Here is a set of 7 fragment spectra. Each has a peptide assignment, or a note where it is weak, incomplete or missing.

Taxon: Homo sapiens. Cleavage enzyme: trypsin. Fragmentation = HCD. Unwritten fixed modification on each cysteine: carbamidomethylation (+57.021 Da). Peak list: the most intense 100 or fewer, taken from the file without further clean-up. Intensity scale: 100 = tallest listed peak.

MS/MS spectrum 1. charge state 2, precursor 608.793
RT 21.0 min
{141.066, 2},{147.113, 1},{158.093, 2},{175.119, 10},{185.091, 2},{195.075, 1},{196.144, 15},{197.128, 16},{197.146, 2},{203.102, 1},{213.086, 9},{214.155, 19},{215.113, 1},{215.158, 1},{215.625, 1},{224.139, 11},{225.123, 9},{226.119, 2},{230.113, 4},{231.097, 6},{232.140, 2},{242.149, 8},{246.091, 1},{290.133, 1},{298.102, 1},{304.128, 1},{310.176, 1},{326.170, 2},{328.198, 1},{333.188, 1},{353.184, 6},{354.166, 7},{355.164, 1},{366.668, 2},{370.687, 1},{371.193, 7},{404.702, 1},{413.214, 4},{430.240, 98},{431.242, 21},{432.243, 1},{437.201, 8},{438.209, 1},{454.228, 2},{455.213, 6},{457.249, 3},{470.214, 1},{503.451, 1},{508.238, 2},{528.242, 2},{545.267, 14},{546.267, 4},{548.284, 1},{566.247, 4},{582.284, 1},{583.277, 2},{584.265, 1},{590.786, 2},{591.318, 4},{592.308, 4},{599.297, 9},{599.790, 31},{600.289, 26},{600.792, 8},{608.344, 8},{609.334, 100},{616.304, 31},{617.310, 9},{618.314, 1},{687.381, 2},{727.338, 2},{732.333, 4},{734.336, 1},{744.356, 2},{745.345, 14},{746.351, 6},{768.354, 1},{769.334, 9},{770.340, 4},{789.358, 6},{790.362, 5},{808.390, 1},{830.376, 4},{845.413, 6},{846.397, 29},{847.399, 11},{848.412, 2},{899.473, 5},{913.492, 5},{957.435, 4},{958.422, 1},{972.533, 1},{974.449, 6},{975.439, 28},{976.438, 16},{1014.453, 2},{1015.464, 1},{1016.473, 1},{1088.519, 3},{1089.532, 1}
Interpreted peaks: [(175.119, "y_1"), (232.140, "y_2"), (333.188, "y_3"), (430.240, "y_4"), (545.267, "y_5"), (616.304, "y_6"), (745.345, "y_7"), (846.397, "y_8"), (975.439, "y_9"), (1088.519, "y_10"), (242.149, "b_2"), (371.193, "b_3"), (158.093, "y_1-NH3"), (215.113, "y_2-NH3"), (413.214, "y_4-NH3"), (528.242, "y_5-NH3"), (727.338, "y_7-H2O"), (957.435, "y_9-H2O"), (224.139, "b_2-H2O"), (225.123, "b_2-NH3"), (353.184, "b_3-H2O"), (354.166, "b_3-NH3"), (454.228, "b_4-H2O"), (455.213, "b_4-NH3"), (583.277, "b_5-H2O"), (769.334, "b_7-H2O"), (214.155, "a_2"), (599.790, "p-H2O^2"), (185.091, "internal DP-CO"), (203.102, "internal ET-CO"), (213.086, "internal DP"), (231.097, "internal ET"), (215.158, "a_2 M+1"), (431.242, "y_4 M+1"), (432.243, "y_4 M+2"), (546.267, "y_5 M+1"), (600.289, "p-H2O^2 M+1"), (600.792, "p-H2O^2 M+2"), (617.310, "y_6 M+1"), (618.314, "y_6 M+2"), (746.351, "y_7 M+1"), (770.340, "b_7-H2O M+1"), (847.399, "y_8 M+1"), (976.438, "y_9 M+1"), (1089.532, "y_10 M+1")]
Proposed sequence: QLETQ[+0.9840]ADPTGR (prob. 99%)
Elemental formula: C49H81N15O21
Explained intensity: 65%
Bonds covered: 10 of 10

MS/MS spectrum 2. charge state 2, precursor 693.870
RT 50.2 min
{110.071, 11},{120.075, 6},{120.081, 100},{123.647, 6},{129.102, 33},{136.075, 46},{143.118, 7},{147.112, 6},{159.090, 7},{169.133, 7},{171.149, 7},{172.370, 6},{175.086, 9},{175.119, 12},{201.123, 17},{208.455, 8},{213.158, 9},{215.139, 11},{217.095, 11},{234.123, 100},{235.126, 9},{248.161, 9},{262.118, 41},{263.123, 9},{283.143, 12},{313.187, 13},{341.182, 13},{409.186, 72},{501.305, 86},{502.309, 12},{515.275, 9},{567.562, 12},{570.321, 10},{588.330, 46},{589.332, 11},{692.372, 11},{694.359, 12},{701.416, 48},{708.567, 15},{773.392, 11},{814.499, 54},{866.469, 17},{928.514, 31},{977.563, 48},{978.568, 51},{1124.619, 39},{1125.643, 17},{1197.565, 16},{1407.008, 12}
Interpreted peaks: [(147.112, "y_1"), (248.161, "y_2"), (501.305, "y_5"), (588.330, "y_6"), (701.416, "y_7"), (814.499, "y_8"), (977.563, "y_9"), (1124.619, "y_10"), (262.118, "b_2"), (409.186, "b_3"), (129.102, "y_1-H2O"), (570.321, "y_6-H2O"), (234.123, "a_2"), (201.123, "internal IS"), (341.182, "internal SPGV"), (120.081, "Imm-F"), (136.075, "Imm-Y"), (235.126, "a_2 M+1"), (263.123, "b_2 M+1"), (502.309, "y_5 M+1"), (589.332, "y_6 M+1"), (978.568, "y_9 M+1")]
Proposed sequence: NFFYIISPGVTK picked at isotope +1 (prob. 90%)
Elemental formula: C68H100N14O17
Explained intensity: 74%
Bonds covered: 8 of 11

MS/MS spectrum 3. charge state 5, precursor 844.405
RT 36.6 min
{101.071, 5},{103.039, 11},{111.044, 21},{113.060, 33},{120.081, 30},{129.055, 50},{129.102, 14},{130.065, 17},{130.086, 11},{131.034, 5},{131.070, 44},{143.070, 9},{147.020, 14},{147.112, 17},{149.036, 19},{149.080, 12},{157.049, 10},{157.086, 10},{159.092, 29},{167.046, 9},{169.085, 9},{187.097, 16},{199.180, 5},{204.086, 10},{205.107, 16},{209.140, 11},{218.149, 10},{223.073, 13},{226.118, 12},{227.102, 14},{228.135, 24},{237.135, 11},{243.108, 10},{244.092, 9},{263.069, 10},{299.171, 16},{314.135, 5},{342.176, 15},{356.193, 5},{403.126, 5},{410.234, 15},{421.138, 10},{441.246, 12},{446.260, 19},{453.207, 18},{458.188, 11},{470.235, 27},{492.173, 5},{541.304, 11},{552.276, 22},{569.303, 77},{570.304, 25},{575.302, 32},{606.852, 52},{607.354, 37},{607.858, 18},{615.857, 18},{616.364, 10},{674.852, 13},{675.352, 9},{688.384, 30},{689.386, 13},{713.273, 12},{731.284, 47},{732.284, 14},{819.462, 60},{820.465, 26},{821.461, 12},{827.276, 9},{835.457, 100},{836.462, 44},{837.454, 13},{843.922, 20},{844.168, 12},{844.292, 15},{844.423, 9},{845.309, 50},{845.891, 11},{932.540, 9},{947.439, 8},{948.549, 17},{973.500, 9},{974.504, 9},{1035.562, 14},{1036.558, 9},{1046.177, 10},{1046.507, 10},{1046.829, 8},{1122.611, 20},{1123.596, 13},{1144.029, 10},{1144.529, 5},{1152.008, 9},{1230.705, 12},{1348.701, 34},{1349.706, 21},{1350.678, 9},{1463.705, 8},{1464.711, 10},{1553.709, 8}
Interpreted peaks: [(147.112, "y_1"), (446.260, "y_4"), (575.302, "y_5"), (688.384, "y_6"), (835.457, "y_7"), (948.549, "y_8"), (1035.562, "y_9"), (1122.611, "y_10"), (1348.701, "y_12"), (674.852, "y_12^2"), (1463.705, "y_13"), (228.135, "b_2"), (356.193, "b_3"), (470.235, "b_4"), (569.303, "b_5"), (129.102, "y_1-H2O"), (130.086, "y_1-NH3"), (947.439, "y_18-NH3^2"), (453.207, "b_4-NH3"), (552.276, "b_5-NH3"), (314.135, "internal PES"), (342.176, "internal QNV"), (421.138, "internal GTM[+15.9949]D"), (441.246, "internal PQSK"), (458.188, "internal PSGTD"), (101.071, "Imm-Q"), (120.081, "Imm-F"), (159.092, "Imm-W"), (570.304, "b_5 M+1"), (675.352, "y_12^2 M+1"), (689.386, "y_6 M+1"), (836.462, "y_7 M+1"), (1036.558, "y_9 M+1"), (1349.706, "y_12 M+1"), (1464.711, "y_13 M+1")]
Proposed sequence: VQQNVPSGTDTGDPQSKPLGDWAAGTM[+15.9949]DPESSIFIEDAIK (prob. 90%)
Elemental formula: C181H281N47O67S
Explained intensity: 42%
Bonds covered: 14 of 39

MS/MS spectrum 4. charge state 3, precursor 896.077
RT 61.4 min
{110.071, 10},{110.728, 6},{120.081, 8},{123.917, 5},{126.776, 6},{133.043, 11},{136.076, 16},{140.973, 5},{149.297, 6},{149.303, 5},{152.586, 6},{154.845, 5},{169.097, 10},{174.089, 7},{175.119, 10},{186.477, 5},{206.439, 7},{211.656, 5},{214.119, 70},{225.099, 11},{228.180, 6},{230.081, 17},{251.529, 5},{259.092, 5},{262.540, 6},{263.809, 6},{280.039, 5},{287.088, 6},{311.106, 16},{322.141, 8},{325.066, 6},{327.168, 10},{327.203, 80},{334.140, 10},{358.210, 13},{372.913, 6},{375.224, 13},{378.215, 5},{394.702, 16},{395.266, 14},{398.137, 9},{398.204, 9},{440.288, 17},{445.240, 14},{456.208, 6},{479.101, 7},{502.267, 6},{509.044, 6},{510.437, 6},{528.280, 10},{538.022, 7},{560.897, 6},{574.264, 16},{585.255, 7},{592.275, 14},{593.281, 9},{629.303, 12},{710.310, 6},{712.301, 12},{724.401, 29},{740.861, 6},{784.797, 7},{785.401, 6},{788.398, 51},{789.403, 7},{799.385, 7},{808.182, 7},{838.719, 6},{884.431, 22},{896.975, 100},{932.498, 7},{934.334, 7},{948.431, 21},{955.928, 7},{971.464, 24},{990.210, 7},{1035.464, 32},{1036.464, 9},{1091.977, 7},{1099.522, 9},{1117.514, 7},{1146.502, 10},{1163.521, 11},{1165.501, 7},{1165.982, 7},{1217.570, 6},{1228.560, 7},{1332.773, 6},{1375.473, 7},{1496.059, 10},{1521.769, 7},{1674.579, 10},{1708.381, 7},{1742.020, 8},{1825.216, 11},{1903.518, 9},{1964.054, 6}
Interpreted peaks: [(358.210, "y_4"), (445.240, "y_5"), (592.275, "y_6"), (788.398, "y_8"), (394.702, "y_8^2"), (948.431, "y_9"), (1035.464, "y_10"), (1163.521, "y_11"), (214.119, "b_2"), (327.203, "b_3"), (440.288, "b_4"), (528.280, "y_6-CH4SO"), (574.264, "y_6-H2O"), (724.401, "y_8-CH4SO"), (884.431, "y_9-CH4SO"), (971.464, "y_10-CH4SO"), (1099.522, "y_11-CH4SO"), (1146.502, "y_11-NH3"), (1228.560, "y_12-CH4SO"), (322.141, "internal YGT"), (133.043, "Imm-C(cam)"), (136.076, "Imm-Y"), (593.281, "y_6 M+1"), (789.403, "y_8 M+1"), (1036.464, "y_10 M+1")]
Proposed sequence: VNLIYGTISDGCTEQSCPVM[+15.9949]SGGPK (prob. 90%)
Elemental formula: C111H180N30O41S3
Explained intensity: 45%
Bonds covered: 10 of 24

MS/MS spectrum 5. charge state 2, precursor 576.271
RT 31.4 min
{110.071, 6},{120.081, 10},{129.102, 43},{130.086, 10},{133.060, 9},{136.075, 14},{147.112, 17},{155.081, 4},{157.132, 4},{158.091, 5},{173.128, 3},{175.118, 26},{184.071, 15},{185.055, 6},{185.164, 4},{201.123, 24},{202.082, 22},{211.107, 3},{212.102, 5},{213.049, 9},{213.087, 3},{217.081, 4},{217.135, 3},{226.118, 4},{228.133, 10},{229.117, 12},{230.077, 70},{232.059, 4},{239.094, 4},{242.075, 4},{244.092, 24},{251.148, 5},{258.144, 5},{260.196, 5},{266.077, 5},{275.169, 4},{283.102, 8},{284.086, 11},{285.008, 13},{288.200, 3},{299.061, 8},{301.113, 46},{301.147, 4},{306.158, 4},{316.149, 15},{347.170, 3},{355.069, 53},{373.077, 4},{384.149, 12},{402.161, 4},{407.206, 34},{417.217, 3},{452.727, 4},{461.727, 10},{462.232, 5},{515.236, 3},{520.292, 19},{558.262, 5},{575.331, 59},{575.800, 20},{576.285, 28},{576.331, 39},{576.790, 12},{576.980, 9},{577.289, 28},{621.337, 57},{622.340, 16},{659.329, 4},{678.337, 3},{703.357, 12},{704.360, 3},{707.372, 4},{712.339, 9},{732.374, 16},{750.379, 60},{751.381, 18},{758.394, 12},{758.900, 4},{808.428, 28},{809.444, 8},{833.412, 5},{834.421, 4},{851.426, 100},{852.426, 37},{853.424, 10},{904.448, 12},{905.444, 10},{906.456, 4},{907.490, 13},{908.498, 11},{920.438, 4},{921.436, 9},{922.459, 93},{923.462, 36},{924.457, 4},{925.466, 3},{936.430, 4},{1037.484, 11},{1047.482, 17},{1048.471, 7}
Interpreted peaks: [(175.118, "y_1"), (306.158, "y_2"), (407.206, "y_3"), (520.292, "y_4"), (621.337, "y_5"), (750.379, "y_6"), (851.426, "y_7"), (922.459, "y_8"), (1037.484, "y_9"), (230.077, "b_2"), (301.113, "b_3"), (402.161, "b_4"), (158.091, "y_1-NH3"), (732.374, "y_6-H2O"), (833.412, "y_7-H2O"), (904.448, "y_8-H2O"), (452.727, "y_8-H2O^2"), (213.049, "b_2-NH3"), (283.102, "b_3-H2O"), (284.086, "b_3-NH3"), (384.149, "b_4-H2O"), (202.082, "a_2"), (622.340, "y_5 M+1"), (751.381, "y_6 M+1"), (834.421, "y_7-H2O M+1"), (852.426, "y_7 M+1"), (853.424, "y_7 M+2"), (905.444, "y_8-H2O M+1"), (923.462, "y_8 M+1"), (924.457, "y_8 M+2"), (925.466, "y_8 M+3")]
Proposed sequence: NDATETITMR (prob. 99%)
Elemental formula: C45H78N14O19S
Explained intensity: 50%
Bonds covered: 9 of 9

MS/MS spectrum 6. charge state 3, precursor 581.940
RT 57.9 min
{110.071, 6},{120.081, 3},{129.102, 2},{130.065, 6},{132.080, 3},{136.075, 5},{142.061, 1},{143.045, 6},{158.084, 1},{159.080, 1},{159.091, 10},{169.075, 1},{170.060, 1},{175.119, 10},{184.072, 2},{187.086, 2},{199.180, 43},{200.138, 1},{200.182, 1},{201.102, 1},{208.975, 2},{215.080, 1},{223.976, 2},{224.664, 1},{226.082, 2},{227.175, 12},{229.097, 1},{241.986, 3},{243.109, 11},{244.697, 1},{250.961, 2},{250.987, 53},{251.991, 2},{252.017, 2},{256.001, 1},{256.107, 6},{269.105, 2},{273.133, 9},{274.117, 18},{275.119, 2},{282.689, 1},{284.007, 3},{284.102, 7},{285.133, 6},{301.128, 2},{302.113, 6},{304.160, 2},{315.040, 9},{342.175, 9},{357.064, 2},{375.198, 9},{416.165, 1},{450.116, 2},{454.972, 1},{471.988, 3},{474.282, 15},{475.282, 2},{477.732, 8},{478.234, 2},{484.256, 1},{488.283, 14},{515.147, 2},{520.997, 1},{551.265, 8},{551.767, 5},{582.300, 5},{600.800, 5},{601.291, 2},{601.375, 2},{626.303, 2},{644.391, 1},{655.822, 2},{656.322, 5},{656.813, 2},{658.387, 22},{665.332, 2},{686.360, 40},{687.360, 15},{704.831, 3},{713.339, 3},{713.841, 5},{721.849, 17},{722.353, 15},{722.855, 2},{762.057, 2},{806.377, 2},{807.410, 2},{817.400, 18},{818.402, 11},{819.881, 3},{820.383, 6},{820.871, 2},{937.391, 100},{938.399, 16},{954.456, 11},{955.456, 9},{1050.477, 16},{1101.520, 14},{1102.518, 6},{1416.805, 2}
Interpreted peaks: [(175.119, "y_1"), (474.282, "y_3"), (686.360, "y_5"), (817.400, "y_6"), (954.456, "y_7"), (477.732, "y_7^2"), (1101.520, "y_8"), (551.265, "y_8^2"), (600.800, "y_9^2"), (721.849, "y_11^2"), (302.113, "b_2"), (655.822, "y_10-H2O^2"), (656.322, "y_10-NH3^2"), (713.339, "y_11-NH3^2"), (806.377, "y_12-NH3^2"), (284.102, "b_2-H2O"), (274.117, "a_2"), (342.175, "internal NQV"), (375.198, "internal QVF"), (110.071, "Imm-H"), (120.081, "Imm-F"), (159.091, "Imm-W"), (275.119, "a_2 M+1"), (475.282, "y_3 M+1"), (478.234, "y_7^2 M+1"), (551.767, "y_8^2 M+1"), (687.360, "y_5 M+1"), (722.353, "y_11^2 M+1"), (722.855, "y_11^2 M+2"), (818.402, "y_6 M+1"), (955.456, "y_7 M+1"), (1102.518, "y_8 M+1")]
Proposed sequence: N[+0.9840]WNQVFHMPDLWR (prob. 85%); alternatively NWNQVFHMPDLWR picked at isotope +1 (prob. 10%)
Either deamidation, or the instrument picked a heavier isotope.
Elemental formula: C81H110N22O20S
Explained intensity: 40%
Bonds covered: 8 of 12

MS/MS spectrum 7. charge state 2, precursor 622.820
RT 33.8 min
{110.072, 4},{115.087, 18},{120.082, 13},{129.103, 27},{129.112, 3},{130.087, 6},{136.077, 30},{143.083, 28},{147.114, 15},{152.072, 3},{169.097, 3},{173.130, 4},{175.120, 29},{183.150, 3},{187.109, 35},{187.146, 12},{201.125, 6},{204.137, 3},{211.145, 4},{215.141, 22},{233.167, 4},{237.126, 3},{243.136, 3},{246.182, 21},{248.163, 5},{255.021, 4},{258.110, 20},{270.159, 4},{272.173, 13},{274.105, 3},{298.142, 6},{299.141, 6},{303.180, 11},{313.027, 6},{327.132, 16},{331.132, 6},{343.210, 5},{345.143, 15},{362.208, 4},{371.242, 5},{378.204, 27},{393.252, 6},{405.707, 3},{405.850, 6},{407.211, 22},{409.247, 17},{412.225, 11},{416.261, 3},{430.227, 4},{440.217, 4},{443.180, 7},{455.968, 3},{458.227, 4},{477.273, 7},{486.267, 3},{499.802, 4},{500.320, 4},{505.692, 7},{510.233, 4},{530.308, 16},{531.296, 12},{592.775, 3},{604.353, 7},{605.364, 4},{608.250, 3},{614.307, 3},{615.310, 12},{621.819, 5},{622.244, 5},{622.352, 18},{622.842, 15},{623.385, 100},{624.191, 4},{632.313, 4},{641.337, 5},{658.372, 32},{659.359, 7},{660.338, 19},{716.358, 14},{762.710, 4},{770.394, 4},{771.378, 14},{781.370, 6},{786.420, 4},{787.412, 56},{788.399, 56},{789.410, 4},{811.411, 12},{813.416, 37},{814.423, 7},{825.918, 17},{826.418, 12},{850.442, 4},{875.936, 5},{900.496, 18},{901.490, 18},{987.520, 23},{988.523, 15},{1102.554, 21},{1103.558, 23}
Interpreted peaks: [(175.120, "y_1"), (303.180, "y_2"), (416.261, "y_3"), (530.308, "y_4"), (658.372, "y_5"), (787.412, "y_6"), (900.496, "y_7"), (987.520, "y_8"), (1102.554, "y_9"), (143.083, "b_2"), (258.110, "b_3"), (345.143, "b_4"), (458.227, "b_5"), (641.337, "y_5-NH3"), (327.132, "b_4-H2O"), (440.217, "b_5-H2O"), (115.087, "a_2"), (614.307, "p-NH3^2"), (274.105, "internal ADS"), (988.523, "y_8 M+1"), (1103.558, "y_9 M+1")]
Proposed sequence: AADSLQ[+0.9840]QNLQR (prob. 80%); alternatively AADSLQQ[+0.9840]NLQR (prob. 10%); alternatively AADSLQQN[+0.9840]LQR (prob. 5%)
Positional isomers that this scan does not fully resolve.